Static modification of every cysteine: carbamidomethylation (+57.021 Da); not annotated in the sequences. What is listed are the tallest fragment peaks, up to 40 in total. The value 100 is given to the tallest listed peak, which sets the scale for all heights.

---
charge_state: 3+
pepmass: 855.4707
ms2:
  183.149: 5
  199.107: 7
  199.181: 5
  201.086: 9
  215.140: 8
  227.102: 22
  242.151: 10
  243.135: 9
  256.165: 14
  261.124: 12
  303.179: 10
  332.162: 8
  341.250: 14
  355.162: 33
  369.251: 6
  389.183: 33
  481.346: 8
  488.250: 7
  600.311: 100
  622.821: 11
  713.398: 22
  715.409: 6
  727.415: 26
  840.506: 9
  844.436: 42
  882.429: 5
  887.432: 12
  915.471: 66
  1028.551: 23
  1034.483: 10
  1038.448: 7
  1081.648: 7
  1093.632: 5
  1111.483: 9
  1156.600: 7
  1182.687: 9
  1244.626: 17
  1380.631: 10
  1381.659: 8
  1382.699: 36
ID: AALIMQVLQLTPEQIAMLPAEQR
Chance of being right: 99%
Elemental formula: C113H194N30O33S2
Theoretical neutral mass: 2563.3866 Da
Error: +1.4 ppm
Bonds covered: 13 of 22
Source protein: Cleavage stimulation factor subunit 2 isoform X1 (cstf2, A0A0R4I9I2)
Protein positions: 469-491
Ion assignments: 199.107 is internal TP | 201.086 is internal AE | 215.140 is internal LT | 227.102 is internal PE | 242.151 is internal LQ | 256.165 is b3 | 303.179 is y2 | 355.162 is internal PEQ | 369.251 is b4 | 600.311 is y5 | 713.398 is y6 | 727.415 is b7 | 840.506 is b8 | 844.436 is y7 | 915.471 is y8 | 1028.551 is y9 | 1081.648 is b10 | 1156.600 is y10 | 1182.687 is b11 | 1382.699 is y12

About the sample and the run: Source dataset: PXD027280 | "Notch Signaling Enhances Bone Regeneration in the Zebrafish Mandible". Sample species: Danio rerio. Recorded for this sample: material: regenerating mandible tissue. The peptides result from digestion with trypsin. MS used: Q Exactive HF. Processing: isotope clusters collapsed and converted to charge 1; other peaks left as measured.